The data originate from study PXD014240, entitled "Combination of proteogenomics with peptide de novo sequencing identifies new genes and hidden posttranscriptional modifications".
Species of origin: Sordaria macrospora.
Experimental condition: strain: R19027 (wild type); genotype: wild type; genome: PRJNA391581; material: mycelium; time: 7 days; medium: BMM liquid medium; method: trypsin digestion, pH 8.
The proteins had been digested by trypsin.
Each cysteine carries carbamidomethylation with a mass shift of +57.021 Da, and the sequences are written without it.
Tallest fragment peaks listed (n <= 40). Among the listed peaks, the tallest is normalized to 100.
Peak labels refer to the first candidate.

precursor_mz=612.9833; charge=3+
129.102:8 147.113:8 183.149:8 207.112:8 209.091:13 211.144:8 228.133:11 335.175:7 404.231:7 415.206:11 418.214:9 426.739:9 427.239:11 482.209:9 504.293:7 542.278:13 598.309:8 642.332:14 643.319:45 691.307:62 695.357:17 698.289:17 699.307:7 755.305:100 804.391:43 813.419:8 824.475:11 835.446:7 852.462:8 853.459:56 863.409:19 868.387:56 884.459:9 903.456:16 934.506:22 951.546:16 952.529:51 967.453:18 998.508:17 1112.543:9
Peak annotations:
m/z 147.113: y1 +K
m/z 335.175: y3 +GM
m/z 482.209: y4 +M(ox)
m/z 698.289: y6 +SE
m/z 755.305: y7 +G
m/z 868.387: y8 +I
m/z 967.453: y9 +V
m/z 129.102: y1-H2O
m/z 418.214: y4-CH4SO
m/z 691.307: y7-CH4SO
m/z 804.391: y8-CH4SO
m/z 903.456: y9-CH4SO
m/z 209.091: b2-NH3
m/z 404.231: b4-H2O
m/z 542.278: b5-NH3
m/z 642.332: b6-H2O
m/z 643.319: b6-NH3
m/z 852.462: b8-H2O
m/z 853.459: b8-NH3
m/z 426.739: b8-H2O(2+)
m/z 951.546: b9-H2O
m/z 952.529: b9-NH3
m/z 183.149: internal-PL-CO
m/z 211.144: internal-PL
Suggested sequence: QPPVHTPLVIGSEM(ox)GMK
Match probability: 0.80
Runners-up: QPPVHTPLVIGSEMGM(ox)K (prob. 0.10)
The doubt is over which residue is modified.